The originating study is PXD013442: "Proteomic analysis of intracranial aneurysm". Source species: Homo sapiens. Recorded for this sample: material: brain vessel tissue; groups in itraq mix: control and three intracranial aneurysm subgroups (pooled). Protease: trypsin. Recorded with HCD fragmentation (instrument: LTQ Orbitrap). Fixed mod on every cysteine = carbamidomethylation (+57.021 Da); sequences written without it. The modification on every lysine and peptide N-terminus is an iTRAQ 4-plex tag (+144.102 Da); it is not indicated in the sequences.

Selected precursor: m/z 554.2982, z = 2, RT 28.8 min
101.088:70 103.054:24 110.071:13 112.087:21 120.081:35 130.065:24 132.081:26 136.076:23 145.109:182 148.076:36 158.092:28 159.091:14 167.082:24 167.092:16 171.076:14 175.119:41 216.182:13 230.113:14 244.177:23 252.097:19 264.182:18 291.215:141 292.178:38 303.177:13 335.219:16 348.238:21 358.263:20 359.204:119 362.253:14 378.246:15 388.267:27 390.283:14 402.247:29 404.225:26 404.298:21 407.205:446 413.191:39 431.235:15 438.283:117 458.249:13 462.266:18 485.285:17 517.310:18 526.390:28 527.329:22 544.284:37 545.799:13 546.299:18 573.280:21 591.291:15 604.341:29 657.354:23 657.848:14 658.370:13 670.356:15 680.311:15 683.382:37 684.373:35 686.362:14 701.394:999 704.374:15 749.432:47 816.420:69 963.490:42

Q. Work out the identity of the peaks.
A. {"y1": 175.12, "y2": 303.18, "y3": 404.23, "y4": 517.31, "y5": 604.34, "y6": 701.39, "y7": 816.42, "b1": 292.18, "b2": 407.21, "b4": 591.29, "b5": 704.37, "y1-NH3": 158.09, "y6-H2O": 683.38, "y6-NH3": 684.37, "b4-H2O": 573.28, "b5-H2O": 686.36, "a1": 264.18, "int(TQ)": 230.11, "immonium R-NH3": 112.09, "immonium F": 120.08, "intact tag": 145.11}

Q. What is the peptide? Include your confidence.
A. FDPSLTQR (prob. 99%)